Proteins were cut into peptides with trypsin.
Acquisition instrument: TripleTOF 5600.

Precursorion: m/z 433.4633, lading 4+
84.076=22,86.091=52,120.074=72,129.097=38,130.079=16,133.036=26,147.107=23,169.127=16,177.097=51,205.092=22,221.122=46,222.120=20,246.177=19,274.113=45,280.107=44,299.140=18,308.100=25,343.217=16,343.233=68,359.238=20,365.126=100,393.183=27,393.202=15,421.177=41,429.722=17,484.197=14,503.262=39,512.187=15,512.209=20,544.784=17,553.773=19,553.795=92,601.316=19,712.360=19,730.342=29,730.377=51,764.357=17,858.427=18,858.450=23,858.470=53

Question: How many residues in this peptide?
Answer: 14 residues in total.

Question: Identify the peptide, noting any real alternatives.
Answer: GFC[Carbamidomethyl]FITFKEEEPVK
Probability: 0.99

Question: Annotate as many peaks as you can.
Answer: 365.126 b3, 553.795 y9^2, 343.233 y3, 503.262 y8^2, 858.450 y7, 246.177 y2, 601.316 y5, 429.722 y7^2, 544.784 y9-H2O^2, 512.187 b4, 484.197 a4

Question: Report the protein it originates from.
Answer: Heterogeneous nuclear ribonucleoprotein D0 (HNRNPD, Q14103), residues 224 to 237.

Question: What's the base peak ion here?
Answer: m/z 365.126 is labelled b3, which refers to the first 3 residues (GFC), charge 1+.

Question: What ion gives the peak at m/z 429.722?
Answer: The m/z 429.722 peak is y7^2, meaning the last 7 residues (KEEEPVK), charge 2+.

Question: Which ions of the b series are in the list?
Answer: b3 and b4.